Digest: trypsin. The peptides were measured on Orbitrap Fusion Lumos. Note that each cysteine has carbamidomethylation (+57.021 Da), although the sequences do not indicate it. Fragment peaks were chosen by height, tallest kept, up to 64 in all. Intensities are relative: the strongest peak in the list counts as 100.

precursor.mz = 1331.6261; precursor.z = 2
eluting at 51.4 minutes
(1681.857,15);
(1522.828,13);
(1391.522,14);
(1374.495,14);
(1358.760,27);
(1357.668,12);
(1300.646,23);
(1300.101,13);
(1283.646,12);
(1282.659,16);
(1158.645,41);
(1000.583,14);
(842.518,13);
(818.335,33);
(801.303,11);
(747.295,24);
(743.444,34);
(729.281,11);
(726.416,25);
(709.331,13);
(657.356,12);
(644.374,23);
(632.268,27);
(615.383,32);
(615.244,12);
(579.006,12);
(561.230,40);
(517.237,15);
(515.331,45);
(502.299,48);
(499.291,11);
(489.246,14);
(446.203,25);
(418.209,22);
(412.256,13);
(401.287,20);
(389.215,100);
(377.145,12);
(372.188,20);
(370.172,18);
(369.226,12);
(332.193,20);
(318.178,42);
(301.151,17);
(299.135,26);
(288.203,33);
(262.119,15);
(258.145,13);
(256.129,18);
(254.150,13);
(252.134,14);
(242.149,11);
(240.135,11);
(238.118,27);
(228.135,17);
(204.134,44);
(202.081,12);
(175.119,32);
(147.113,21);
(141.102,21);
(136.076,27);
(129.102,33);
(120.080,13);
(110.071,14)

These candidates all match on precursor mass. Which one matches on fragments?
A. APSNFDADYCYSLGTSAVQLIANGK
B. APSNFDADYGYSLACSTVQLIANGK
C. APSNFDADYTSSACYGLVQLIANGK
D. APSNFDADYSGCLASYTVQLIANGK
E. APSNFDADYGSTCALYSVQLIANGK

Answer: A
Counting the matched b and y ions gives 18 for A, 14 for B, 14 for C, 14 for D and 14 for E.

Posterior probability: 98%
Annotation:
* 120.08 = immonium F
* 129.10 = y1-H2O
* 136.08 = immonium Y
* 141.10 = a2
* 147.11 = y1
* 202.08 = SN internal
* 204.13 = y2
* 228.14 = a3
* 238.12 = b3-H2O
* 240.14 = SLG-H2O internal
* 242.15 = QL internal
* 256.13 = b3
* 258.15 = SLG internal
* 262.12 = NF internal
* 299.14 = PSN internal
* 301.15 = y3-NH3
* 318.18 = y3
* 370.17 = b4
* 372.19 = y4-NH3
* 377.15 = NFD internal
* 389.22 = y4
* 412.26 = AVQL internal
* 446.20 = PSNF internal
* 489.25 = a5
* 502.30 = y5
* 517.24 = b5
* 561.23 = PSNFD internal
* 615.24 = b6-NH3
* 615.38 = y6
* 632.27 = b6
* 726.42 = y7-NH3
* 743.44 = y7
* 801.30 = b8-NH3
* 818.34 = b8
* 842.52 = y8
* 1000.58 = y10
* 1158.65 = y12
* 1358.76 = y14
* 1374.50 = b12-NH3
* 1391.52 = b12
* 1681.86 = y16